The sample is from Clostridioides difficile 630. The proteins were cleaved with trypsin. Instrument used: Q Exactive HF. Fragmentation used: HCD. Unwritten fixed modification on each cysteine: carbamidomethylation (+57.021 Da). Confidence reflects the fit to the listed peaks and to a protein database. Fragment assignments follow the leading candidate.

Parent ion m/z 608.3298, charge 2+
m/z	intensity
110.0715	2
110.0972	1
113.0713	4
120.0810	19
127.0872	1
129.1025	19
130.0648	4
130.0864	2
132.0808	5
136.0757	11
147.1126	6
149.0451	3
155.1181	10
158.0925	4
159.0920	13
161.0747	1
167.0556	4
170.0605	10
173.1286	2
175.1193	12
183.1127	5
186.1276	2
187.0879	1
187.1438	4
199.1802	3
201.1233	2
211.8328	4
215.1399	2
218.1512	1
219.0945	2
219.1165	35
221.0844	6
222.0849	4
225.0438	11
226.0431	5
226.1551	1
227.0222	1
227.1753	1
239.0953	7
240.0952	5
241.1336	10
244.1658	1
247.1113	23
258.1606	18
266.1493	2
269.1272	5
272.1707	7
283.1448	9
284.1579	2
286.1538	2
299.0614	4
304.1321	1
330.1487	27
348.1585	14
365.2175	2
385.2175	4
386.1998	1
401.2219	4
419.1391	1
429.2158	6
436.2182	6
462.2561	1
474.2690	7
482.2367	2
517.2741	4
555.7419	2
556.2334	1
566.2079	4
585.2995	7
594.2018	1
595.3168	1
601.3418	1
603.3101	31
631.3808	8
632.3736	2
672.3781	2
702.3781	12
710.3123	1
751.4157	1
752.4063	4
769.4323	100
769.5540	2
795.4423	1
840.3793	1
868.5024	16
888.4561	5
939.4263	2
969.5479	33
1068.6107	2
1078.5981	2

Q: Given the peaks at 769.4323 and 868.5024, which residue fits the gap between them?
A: Spacing 99.0701 -> valine (V), residue mass 99.0684.

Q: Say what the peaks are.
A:
175.12 y1 +R
601.34 y5
672.38 y6 +A
769.43 y7 +P
385.22 y7^2
868.50 y8 +V
969.55 y9 +T
1068.61 y10 +V
247.11 b2 +M(ox)V
348.16 b3 +T
158.09 y1-NH3
752.41 y7-NH3
183.11 b2-CH4SO
284.16 b3-CH4SO
330.15 b3-H2O
429.22 b4-H2O
219.12 a2
173.13 internal VT-CO
201.12 internal VT
482.24 internal PANAQ
595.32 internal PANAQI

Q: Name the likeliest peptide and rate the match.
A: M(ox)VTVPANAQIR
Chance of being right: 99%

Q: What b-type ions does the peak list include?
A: b2 and b3.

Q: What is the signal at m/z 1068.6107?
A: The m/z 1068.6107 peak is y10, meaning the last 10 residues (VTVPANAQIR), charge 1+.

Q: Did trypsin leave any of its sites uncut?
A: Zero missed sites.